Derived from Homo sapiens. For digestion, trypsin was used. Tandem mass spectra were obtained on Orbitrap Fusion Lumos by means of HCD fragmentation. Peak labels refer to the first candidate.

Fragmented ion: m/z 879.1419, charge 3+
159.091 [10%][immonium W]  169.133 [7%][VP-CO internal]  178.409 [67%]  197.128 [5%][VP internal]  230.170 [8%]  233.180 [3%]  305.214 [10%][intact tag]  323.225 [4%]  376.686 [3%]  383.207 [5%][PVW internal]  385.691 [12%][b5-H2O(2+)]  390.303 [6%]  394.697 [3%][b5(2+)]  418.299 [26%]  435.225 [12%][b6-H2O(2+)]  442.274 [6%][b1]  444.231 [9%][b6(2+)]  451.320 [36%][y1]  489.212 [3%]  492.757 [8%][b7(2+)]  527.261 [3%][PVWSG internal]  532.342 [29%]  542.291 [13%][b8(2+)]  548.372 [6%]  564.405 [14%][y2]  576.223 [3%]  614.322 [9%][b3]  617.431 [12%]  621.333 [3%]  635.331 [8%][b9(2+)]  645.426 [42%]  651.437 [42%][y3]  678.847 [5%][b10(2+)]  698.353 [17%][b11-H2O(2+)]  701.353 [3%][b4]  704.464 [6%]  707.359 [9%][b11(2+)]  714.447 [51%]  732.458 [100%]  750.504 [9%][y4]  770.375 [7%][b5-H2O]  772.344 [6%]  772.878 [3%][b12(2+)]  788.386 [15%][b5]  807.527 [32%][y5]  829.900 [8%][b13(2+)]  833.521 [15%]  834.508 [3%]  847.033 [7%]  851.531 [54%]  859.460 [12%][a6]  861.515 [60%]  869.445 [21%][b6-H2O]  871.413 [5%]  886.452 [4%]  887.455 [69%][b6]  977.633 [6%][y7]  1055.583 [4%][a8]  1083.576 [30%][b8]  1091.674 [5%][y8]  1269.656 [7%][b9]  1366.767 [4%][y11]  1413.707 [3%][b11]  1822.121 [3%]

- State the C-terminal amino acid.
  K, lysine.

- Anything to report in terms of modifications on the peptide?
  Yes. To report: a TMTpro tag on the N-terminus and a TMTpro tag on K20.

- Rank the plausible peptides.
  (+304.21)-HGDSSVPVWSGMNVAGVSLK(+304.21)
Probability correct: 0.99

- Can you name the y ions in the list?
  y1, y2, y3, y4, y5, y7, y8 and y11.

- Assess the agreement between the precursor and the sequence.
  m/z calculated: 879.1434. Resulting error: -1.8 ppm.